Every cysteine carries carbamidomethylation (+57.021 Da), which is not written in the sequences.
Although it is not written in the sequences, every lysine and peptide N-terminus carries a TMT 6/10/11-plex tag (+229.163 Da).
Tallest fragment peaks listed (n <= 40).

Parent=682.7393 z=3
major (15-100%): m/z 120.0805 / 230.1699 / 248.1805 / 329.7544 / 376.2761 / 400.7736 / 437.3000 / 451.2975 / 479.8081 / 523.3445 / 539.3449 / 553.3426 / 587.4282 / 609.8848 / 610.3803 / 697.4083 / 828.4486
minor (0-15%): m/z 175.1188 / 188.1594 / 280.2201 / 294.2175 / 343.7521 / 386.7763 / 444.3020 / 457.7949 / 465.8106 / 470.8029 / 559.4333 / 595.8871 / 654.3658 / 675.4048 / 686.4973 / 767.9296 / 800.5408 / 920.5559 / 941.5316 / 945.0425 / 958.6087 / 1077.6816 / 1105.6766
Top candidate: KVNTGFLMSSFK, very high
Mods: only the fixed ones | Chemical formula: C86[13C]12H159N18[15N]3O23S | Calculated mass: 2045.1952 Da | Mass error: +0.4 ppm | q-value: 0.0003 | Precursor neutral mass: 2045.196 Da
Assignments: 120.0805 immonium F, 230.1699 intact tag, 294.2175 b1++, 343.7521 b2++, 376.2761 y1, 400.7736 b3++, 451.2975 b4++, 470.8029 b5-H2O++, 479.8081 b5++, 523.3445 y2, 553.3426 b6++, 559.4333 a1, 587.4282 b1, 609.8848 b7++, 610.3803 y3, 675.4048 b8++, 686.4973 b2, 697.4083 y4, 800.5408 b3, 828.4486 y5, 941.5316 y6, 958.6087 b5, 1077.6816 a6, 1105.6766 b6

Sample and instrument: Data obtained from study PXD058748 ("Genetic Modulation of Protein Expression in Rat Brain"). Sample origin: Rattus norvegicus. Conditions of this sample: material: whole brain. The digesting enzyme was trypsin. Acquisition details: instrument Orbitrap Fusion, fragmentation HCD.